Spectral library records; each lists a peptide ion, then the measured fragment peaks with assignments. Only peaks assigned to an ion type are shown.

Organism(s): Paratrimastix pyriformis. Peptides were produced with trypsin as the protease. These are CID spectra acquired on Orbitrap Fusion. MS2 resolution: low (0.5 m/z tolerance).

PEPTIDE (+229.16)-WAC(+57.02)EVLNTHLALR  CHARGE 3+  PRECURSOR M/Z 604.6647
598.81|100 = p-H2O³⁺
776.31|70 = b4
824.62|66 = y7
472.33|35 = y4
937.54|25 = y8
988.56|24 = b6
710.40|22 = y6
359.28|21 = y3
762.95|20 = b11²⁺
518.81|18 = y9²⁺
670.83|18 = b9²⁺
727.31|15 = b10²⁺
647.41|14 = b3
819.39|13 = b12²⁺
469.31|13 = y8²⁺ or b2-H2O
412.84|12 = y7²⁺
487.28|12 = b2
661.96|11 = b9-H2O²⁺
305.28|11 = y5²⁺
777.46|10 = b4 13C
438.20|9 = b5²⁺
388.66|9 = b4²⁺
609.29|9 = y5
574.32|8 = y10-H2O²⁺
648.52|8 = b3 13C
938.59|7 = y8 13C
416.30|7 = b1
1203.69|6 = b8
1102.58|6 = b7
473.33|5 = y4 13C
989.68|4 = b6 13C
711.55|4 = y6 13C
175.09|4 = y1
288.15|4 = y2
698.92|3 = y12²⁺
1036.70|3 = y9
494.82|3 = b6²⁺
360.42|2 = y3 13C
Conf.: 99%

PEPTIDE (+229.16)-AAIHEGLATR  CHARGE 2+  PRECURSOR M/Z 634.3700
625.46|100 = p-H2O²⁺
517.27|98 = y5
783.53|73 = y7
751.38|69 = b5
967.61|60 = y9
485.27|53 = b3
404.75|49 = b6²⁺
372.20|47 = b2
496.80|41 = b8²⁺
622.37|39 = b4
896.51|34 = y8
604.30|29 = b4-H2O
301.23|27 = b1
646.34|16 = y6
992.61|13 = b8
921.50|12 = b7
376.18|12 = b5²⁺
1075.61|11 = b9-H2O
273.26|11 = a1
457.29|10 = a3
723.40|10 = a5
808.45|9 = b6
518.22|7 = y5 13C
486.34|6 = b3 13C
484.28|5 = y9²⁺
752.40|5 = b5 13C
347.13|4 = y3
893.55|4 = a7
373.28|4 = b2 13C
500.26|3 = y5-NH3
276.20|3 = y2
Conf.: 99%

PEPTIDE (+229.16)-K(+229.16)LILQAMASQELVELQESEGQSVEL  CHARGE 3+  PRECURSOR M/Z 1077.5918
942.54|100 = b13²⁺
1347.61|80 = y12
1486.30|73 = b23²⁺
664.65|53 = b8²⁺
1392.92|51 = b21²⁺
1007.01|49 = b14²⁺
1063.52|49 = b15²⁺
1300.59|47 = b19²⁺
893.28|47 = b12²⁺
628.97|29 = b7²⁺
1105.51|28 = y10
1218.73|26 = y11
1348.55|25 = y12 13C
1236.07|24 = b18²⁺
795.68|17 = b3-H2O
407.38|16 = b3²⁺
1192.35|15 = b17²⁺
977.37|13 = y9
563.39|13 = b6²⁺
1446.69|13 = y13
Conf.: 99%

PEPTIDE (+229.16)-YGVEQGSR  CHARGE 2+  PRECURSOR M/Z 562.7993
678.39|100 = b4
447.20|71 = y4
553.88|68 = p-H2O²⁺
732.30|45 = y7
549.28|34 = b3
806.32|32 = b5
393.20|20 = b1
863.44|13 = b6
450.26|12 = b2
365.33|12 = a1
650.32|11 = a4
429.27|10 = y4-H2O
576.14|10 = y5
521.37|8 = a3
175.20|7 = y1
922.45|6 = a7
432.25|5 = b2-H2O
675.26|4 = y6
448.25|4 = y4 13C
245.15|4 = y2-NH3
932.43|4 = b7-H2O
319.20|3 = y3
788.42|3 = b5-H2O
394.01|2 = b1 13C
807.48|2 = b5 13C
864.50|2 = b6 13C
Conf.: 99%

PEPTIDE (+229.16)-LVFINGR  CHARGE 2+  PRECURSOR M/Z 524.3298
705.46|100 = y6
515.50|96 = p-H2O²⁺
589.31|62 = b3 or y5-NH3
702.46|56 = b4
442.34|52 = b2
343.32|52 = b1
230.22|48 = y4²⁺
606.27|43 = y5
816.55|34 = b5
873.62|31 = b6
315.35|24 = a1
175.24|13 = y1
459.26|8 = y4
158.15|8 = y1-NH3
346.27|7 = y3
561.34|6 = a3
232.21|4 = y2
855.54|3 = b6-H2O
Conf.: 99%